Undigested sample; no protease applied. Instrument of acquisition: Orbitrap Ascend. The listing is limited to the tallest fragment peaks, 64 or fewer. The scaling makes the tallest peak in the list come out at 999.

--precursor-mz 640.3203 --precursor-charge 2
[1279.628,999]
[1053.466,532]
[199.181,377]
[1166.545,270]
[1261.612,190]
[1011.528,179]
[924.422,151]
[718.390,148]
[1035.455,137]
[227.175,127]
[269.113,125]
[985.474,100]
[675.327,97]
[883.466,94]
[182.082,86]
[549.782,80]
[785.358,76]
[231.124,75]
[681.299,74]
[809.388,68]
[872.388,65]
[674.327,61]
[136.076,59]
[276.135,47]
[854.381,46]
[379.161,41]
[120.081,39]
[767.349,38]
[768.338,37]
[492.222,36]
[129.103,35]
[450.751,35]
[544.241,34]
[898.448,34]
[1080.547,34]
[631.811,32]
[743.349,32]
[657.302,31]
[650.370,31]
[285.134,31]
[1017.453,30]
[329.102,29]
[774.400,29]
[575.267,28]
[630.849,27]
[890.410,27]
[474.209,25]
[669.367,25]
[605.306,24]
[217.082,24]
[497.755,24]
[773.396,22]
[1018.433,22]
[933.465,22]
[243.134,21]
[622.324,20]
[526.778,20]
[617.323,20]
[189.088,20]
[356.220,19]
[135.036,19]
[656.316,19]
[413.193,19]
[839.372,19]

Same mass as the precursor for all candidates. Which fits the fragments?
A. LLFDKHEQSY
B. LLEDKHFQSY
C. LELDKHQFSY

Answer: B (LLEDKHFQSY).

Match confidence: 99%
Annotation: 1279.628 [precursor]; 1053.466 [y8]; 199.181 [a2]; 1166.545 [y9]; 1011.528 [b8]; 924.422 [y7]; 718.390 [b6-H2O]; 1035.455 [y8-H2O]; 227.175 [b2]; 269.113 [y2]; 883.466 [b7]; 182.082 [y1]; 549.782 [b9²⁺]; 681.299 [y5]; 809.388 [y6]; 136.076 [immonium Y]; 276.135 [internal-FQ]; 379.161 [y3-H2O]; 120.081 [immonium F]; 544.241 [y4]; 1080.547 [b9-H2O]; 631.811 [precursor-NH3²⁺]; 285.134 [internal-HF]; 575.267 [y9-NH3²⁺]; 497.755 [b8-NH3²⁺]; 243.134 [internal-LE]; 356.220 [b3]; 413.193 [internal-HFQ]